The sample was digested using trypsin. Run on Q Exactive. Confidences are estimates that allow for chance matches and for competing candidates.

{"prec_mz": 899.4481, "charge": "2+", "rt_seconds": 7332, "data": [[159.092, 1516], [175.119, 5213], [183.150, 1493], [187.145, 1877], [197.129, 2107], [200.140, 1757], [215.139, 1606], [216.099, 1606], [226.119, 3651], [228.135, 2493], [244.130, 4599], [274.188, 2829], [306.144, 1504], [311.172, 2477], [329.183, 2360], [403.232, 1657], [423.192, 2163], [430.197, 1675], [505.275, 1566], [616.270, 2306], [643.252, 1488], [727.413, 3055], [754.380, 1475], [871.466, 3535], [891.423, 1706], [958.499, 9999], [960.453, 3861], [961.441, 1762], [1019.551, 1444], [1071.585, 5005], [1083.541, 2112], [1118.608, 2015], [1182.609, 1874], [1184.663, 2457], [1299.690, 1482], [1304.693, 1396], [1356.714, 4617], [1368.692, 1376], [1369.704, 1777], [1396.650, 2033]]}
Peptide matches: none found